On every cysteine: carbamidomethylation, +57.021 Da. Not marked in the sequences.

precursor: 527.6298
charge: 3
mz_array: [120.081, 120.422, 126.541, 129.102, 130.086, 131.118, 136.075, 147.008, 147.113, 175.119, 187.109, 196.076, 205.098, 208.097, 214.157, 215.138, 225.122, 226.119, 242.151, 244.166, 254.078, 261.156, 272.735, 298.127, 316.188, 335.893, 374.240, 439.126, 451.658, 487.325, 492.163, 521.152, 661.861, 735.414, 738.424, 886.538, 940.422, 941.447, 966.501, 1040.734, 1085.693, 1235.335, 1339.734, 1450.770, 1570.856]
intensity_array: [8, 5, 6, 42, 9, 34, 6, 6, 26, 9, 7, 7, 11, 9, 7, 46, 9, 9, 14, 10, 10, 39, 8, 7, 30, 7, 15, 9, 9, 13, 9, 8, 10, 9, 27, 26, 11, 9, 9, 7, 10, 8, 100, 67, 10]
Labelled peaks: 129.102 = y1-H2O; 130.086 = y1-NH3; 147.113 = y1; 214.157 = a2; 225.122 = b2-NH3; 242.151 = b2; 244.166 = y4²⁺; 261.156 = y2; 374.240 = y3; 487.325 = y4; 661.861 = y12-NH3²⁺; 886.538 = y8; 1339.734 = y12; 1450.770 = y13-NH3
Candidate sequences:
* LQTNTHNTAILLNK | good
Mods: none | Elemental formula: C68H117N21O22 | Theoretical neutral mass: 1579.8682 Da | Mass error: -0.4 ppm | Matched intensity: 52% | Cleavages seen: 6 of 13 | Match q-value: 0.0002 | Measured neutral mass: 1579.868 Da | Stretches of unproven order: L1-Q2, T3-H6, N7-I10

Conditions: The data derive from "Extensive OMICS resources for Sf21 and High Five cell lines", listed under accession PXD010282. Species listed for the study: Spodoptera frugiperda and Trichoplusia ni. Recorded for this sample: strain: High Five; material: cells; extract: tryptic peptides, high pH reversed-phase prefractionated; method: MaxQuant Andromeda peak list, HCD FTMS. Digestion enzyme: trypsin. The peak lists were processed by MaxQuant, which moves fragments of known charge to their 1+ m/z.